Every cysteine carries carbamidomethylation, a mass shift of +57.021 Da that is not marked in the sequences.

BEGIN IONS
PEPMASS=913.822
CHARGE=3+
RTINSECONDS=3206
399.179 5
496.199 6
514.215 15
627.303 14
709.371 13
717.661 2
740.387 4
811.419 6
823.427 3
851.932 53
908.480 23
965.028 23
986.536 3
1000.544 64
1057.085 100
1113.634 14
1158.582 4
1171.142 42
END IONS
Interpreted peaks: 709.371 = y12++; 823.427 = y14++ +LD; 851.932 = y15++ +G; 908.480 = y16++ +L; 965.028 = y17++ +I; 1000.544 = y18++ +A; 1057.085 = y19++ +I; 1113.634 = y20++ +I; 1171.142 = y21++ +D; 514.215 = b4+; 627.303 = b5+ +I; 740.387 = b6+ +I; 811.419 = b7+ +A; 1158.582 = y10-NH3+
Ranking:
  (+27.99)-ELQDIIAILGLDELSEEDRLTVAR (0.40)
Observed mass: 2738.444 Da

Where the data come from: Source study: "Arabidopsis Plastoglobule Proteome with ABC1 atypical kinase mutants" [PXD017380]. Sample origin: Arabidopsis thaliana. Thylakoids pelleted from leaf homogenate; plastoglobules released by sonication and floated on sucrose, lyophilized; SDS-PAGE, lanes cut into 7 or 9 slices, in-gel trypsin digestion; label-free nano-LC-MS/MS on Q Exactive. Cleaved with trypsin. Note that the instrument was Q Exactive.